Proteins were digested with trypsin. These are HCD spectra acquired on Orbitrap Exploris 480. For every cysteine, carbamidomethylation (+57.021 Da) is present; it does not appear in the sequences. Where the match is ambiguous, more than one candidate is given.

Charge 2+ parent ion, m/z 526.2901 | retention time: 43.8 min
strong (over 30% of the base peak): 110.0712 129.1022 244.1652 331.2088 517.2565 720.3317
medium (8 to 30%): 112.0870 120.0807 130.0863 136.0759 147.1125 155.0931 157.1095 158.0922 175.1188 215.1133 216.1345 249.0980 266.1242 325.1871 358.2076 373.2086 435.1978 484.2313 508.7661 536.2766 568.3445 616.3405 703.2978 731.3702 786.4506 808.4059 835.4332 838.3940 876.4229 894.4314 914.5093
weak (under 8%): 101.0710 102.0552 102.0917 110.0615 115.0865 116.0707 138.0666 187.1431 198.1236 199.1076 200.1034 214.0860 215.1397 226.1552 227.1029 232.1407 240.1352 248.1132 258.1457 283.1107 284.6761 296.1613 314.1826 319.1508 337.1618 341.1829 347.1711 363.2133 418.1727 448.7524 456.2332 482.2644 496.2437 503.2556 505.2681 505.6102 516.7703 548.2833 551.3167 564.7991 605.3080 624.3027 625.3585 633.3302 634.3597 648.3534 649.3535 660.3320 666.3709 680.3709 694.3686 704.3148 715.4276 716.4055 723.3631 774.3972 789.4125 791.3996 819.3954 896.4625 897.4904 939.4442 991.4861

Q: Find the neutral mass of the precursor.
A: Taking the proton mass 1.00728 off the m/z and then multiplying by 2 gives 1050.566 Da.

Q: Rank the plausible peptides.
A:
#1 HQAFPLNPK (confidence 99%)

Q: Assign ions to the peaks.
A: 101.0710 = imm(Q) | 110.0712 = imm(H) | 120.0807 = imm(F) | 129.1022 = y1-H2O | 130.0863 = y1-NH3 | 147.1125 = y1 | 226.1552 = y2-H2O | 244.1652 = y2 | 248.1132 = b2-H2O | 249.0980 = b2-NH3 | 266.1242 = b2 | 284.6761 = y5++ | 319.1508 = b3-H2O | 325.1871 = int. PLN | 337.1618 = b3 | 341.1829 = y3-NH3 | 347.1711 = int. QAF | 358.2076 = y3 | 456.2332 = a4 | 484.2313 = b4 | 551.3167 = y5-NH3 | 568.3445 = y5 | 666.3709 = a6 | 694.3686 = b6 | 786.4506 = y7 | 808.4059 = b7 | 897.4904 = y8-NH3 | 914.5093 = y8
Likely also present: RYDLGDVGR (2+, m/z 525.77): 175.1188 = y1 | 232.1407 = y2 | 331.2088 = y3 | 435.1978 = b3 | 503.2556 = y5 | 548.2833 = b4 | 605.3080 = b5 | 616.3405 = y6 | 720.3317 = b6 | 731.3702 = y7 | 819.3954 = b7 | 876.4229 = b8 | 894.4314 = y8